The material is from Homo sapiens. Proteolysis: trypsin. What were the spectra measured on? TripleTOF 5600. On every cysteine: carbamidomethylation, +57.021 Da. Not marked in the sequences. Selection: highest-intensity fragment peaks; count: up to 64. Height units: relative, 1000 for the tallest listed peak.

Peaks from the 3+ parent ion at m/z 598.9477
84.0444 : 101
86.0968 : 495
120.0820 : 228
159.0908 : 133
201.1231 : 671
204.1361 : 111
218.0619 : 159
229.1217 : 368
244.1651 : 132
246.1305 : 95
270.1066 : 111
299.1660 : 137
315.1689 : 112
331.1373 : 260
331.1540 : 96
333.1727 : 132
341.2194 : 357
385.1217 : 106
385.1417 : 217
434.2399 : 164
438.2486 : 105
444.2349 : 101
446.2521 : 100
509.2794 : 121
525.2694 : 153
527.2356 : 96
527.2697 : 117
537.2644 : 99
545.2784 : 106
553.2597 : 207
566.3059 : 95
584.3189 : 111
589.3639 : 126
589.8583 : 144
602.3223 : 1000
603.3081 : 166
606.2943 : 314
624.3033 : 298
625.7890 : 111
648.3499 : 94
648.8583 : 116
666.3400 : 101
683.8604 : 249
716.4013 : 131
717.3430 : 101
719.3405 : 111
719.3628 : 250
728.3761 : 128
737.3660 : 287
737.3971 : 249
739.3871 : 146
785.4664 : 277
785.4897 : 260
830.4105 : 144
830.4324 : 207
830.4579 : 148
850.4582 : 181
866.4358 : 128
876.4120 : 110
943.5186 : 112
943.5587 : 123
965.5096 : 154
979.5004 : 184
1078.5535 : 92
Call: CGILTPGDDFLCLEGK
Chance of being right: 99%
Modifications: only the fixed ones
Chemical formula: C77H123N19O26S2
Theoretical neutral mass: 1793.8328 Da
Error: -6.4 ppm
Explained intensity: 25%
Bonds covered: 10 of 15
Source protein: Plasma membrane calcium-transporting ATPase 4 (ATP2B4, P23634)
Protein's organism: Homo sapiens
Precursor neutral mass: 1793.821 Da
Annotated peaks: 86.0968 immonium L/I; 606.2943 y5; 331.1373 b3; 719.3628 y6; 120.0820 immonium F; 218.0619 b2; 333.1727 y3; 866.4358 y7; 527.2697 b5-18; 315.1689 y3-18; 204.1361 y2; 270.1066 internal PGD; 625.7890 y11^2; 545.2784 b5; 444.2349 b4; 84.0444 immonium E-18; 446.2521 y4